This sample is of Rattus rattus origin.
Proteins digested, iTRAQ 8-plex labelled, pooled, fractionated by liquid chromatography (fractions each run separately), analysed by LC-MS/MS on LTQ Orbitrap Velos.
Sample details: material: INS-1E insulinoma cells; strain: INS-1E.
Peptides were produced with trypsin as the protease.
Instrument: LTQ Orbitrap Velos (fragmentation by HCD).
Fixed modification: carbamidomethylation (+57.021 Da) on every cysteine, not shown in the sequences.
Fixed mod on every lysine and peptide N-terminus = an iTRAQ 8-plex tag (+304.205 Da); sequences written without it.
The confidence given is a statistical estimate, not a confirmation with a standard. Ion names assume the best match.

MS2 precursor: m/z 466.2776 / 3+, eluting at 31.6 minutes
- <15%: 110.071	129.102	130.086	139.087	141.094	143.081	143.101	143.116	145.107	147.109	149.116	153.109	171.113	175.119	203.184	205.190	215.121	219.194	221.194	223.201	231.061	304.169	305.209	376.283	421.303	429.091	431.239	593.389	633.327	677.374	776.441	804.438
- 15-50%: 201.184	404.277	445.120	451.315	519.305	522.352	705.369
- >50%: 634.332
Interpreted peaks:
143.08	int(AA)
143.12	int(AV-CO)
171.11	int(AV)
231.06	int(DD)
305.21	tag ion
376.28	a1
404.28	b1
451.32	y1
519.31	b2
522.35	y2
593.39	y3
634.33	b3
677.37	a4
705.37	b4
776.44	a5
804.44	b5
Possible sequences:
1. VDDAVAAK	almost certain, 99%
Molecular formula: C47[13C]14H105N15[15N]2O19; Error: -5.2 ppm; Bonds covered: 7 of 7; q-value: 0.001; Protein: Uncharacterized protein RGD1561492_predicted (Tmem141, A6JT91); Protein positions: 9-16; Measured neutral mass: 1395.811 Da; Residues whose order the peaks leave open: none